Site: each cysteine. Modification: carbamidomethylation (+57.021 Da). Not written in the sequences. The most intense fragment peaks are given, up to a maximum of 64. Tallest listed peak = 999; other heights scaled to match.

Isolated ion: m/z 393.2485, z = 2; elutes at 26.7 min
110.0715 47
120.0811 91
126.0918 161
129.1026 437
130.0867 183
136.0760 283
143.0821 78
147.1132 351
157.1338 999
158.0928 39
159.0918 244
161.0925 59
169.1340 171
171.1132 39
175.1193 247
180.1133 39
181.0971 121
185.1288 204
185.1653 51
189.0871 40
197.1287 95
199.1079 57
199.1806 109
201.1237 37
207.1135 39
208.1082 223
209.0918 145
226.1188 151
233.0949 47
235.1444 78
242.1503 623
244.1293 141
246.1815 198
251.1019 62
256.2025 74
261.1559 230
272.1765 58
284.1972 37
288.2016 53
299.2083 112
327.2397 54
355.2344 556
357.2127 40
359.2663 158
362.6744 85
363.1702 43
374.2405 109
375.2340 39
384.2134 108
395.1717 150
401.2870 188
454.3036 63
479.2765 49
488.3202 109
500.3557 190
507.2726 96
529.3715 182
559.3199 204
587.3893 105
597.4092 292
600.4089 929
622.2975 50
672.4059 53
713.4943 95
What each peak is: y1 (175.1193), y2 (288.2016), y3 (401.2870), y4 (500.3557), y5 (597.4092), y5++ (299.2083), b2 (189.0871), y1-NH3 (158.0928), a2 (161.0925)
Best candidate: STPVILR, 80%; alternatively another sequence or form, 20%

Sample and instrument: The analysed material came from Moorella thermoacetica ATCC 39073. Experimental condition: strain: ATCC 39073. Cleaved with trypsin. Instrument: Orbitrap Fusion Lumos; fragmentation: HCD.